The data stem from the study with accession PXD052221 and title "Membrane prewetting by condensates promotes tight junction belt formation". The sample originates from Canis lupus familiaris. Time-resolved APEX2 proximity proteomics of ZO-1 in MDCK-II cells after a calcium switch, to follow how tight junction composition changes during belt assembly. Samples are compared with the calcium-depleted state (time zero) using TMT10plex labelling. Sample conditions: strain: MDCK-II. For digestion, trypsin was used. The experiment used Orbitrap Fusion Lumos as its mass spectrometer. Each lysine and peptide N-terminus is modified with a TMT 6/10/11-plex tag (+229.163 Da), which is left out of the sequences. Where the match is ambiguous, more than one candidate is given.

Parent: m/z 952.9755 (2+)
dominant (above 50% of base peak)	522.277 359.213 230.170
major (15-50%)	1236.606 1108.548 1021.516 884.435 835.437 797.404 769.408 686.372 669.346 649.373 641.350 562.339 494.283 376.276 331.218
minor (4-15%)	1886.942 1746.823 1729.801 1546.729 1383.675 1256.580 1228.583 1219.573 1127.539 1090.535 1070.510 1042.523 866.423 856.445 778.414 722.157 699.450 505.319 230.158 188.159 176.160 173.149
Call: EYFQSWGESGEK
Est. probability: 99%
Next best: none
PTMs: only the fixed ones
Precursor mass error: +0.3 ppm
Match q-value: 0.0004
Neutral mass: 1903.936 Da
Fragment ions: 230.17 cleaved tag; 359.21 b1; 522.28 b2; 797.40 b4; 376.28 y1; 835.44 y6; 331.22 a1; 649.37 y4; 884.44 b5; 1021.52 y7; 669.35 b3; 1108.55 y8; 641.35 a3; 562.34 y3; 494.28 a2; 769.41 a4; 1236.61 y9; 1256.58 b8; 866.42 b5-H2O; 856.45 a5; 1127.54 b7; 1219.57 y9-NH3; 1042.52 a6; 778.41 y5; 1383.68 y10; 1546.73 y11; 1090.54 y8-H2O; 1228.58 a8; 1070.51 b6; 505.32 y2